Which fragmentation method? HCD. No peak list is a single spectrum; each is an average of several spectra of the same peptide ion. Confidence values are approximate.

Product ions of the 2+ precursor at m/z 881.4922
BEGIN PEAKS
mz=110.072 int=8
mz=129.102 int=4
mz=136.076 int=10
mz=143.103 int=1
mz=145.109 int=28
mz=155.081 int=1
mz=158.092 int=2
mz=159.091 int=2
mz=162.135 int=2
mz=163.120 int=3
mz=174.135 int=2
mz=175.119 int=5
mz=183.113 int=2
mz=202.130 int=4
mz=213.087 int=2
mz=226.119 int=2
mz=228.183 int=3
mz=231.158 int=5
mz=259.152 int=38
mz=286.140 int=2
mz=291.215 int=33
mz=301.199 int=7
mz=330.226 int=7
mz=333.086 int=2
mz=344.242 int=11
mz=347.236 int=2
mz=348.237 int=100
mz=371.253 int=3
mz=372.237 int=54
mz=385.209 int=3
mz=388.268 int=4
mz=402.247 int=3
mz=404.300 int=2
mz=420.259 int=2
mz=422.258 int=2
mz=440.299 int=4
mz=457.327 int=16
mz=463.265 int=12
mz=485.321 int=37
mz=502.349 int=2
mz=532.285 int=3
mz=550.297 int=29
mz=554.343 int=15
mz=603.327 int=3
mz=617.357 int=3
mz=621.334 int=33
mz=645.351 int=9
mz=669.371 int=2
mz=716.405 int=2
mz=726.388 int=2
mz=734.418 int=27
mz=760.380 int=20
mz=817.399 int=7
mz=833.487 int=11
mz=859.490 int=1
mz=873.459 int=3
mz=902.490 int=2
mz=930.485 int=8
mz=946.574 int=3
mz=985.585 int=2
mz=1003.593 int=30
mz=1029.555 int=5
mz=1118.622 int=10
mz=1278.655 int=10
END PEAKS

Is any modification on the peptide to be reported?
Yes, it is modified: an iTRAQ 4-plex tag on the N-terminus, carbamidomethylation on C4 and an iTRAQ 4-plex tag on K14.

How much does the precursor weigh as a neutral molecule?
That works out to 1760.970 Da: (m/z − 1.00728) × 2.

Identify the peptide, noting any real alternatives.
[iTRAQ4plex]-NLIC[Carbamidomethyl]NGLVLASDGK[iTRAQ4plex], 0.99

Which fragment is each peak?
145.109 intact tag | 231.158 a1 | 259.152 b1 | 291.215 y1 | 330.226 y2-H2O | 344.242 a2 | 348.237 y2 | 372.237 b2 | 457.327 a3 | 463.265 y3 | 485.321 b3 | 532.285 y4-H2O | 550.297 y4 | 603.327 y5-H2O | 617.357 a4 | 621.334 y5 | 645.351 b4 | 716.405 y6-H2O | 734.418 y6 | 833.487 y7 | 946.574 y8 | 985.585 y9-H2O | 1003.593 y9